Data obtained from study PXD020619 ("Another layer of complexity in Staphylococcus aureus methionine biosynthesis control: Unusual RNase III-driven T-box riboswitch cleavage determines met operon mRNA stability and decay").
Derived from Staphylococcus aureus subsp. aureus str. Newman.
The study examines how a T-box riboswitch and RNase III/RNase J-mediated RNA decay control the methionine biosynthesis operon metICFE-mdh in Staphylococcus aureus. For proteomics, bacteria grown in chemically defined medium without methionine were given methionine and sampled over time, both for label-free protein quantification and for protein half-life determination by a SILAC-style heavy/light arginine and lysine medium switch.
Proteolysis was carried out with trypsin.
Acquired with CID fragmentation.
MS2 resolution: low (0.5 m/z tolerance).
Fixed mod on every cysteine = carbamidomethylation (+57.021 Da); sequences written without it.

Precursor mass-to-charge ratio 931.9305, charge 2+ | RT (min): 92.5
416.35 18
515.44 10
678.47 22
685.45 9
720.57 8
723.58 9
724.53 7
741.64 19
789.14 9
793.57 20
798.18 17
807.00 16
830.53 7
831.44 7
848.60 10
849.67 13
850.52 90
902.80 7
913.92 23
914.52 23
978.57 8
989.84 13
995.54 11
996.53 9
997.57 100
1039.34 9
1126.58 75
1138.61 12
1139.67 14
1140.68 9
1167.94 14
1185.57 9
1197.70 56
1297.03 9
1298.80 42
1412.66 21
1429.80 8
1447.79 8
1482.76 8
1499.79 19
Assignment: YSISNTAEFGDYVSGPR
Estimated confidence: 99%
Other candidates: nothing close
Modified residues: none; Elemental formula: C82H119N21O29; Precursor error: -1.0 ppm; Share of listed intensity explained: 72%; Backbone bonds with an ion: 12 of 16; Measured neutral mass: 1861.846 Da; Order taken from the database: Y1-S2, S14-R17
Fragment ions:
y4	416.35
y5	515.44
y6	678.47
b7-NH3	720.57
y14-H2O 2+	741.64
y7	793.57
y15-H2O 2+	798.18
y15 2+	807.00
y8	850.52
b9-H2O	995.54
y9	997.57
y10	1126.58
b11	1185.57
y11	1197.70
y12	1298.80
y13	1412.66
b13-H2O	1429.80
b13	1447.79
y14-NH3	1482.76
y14	1499.79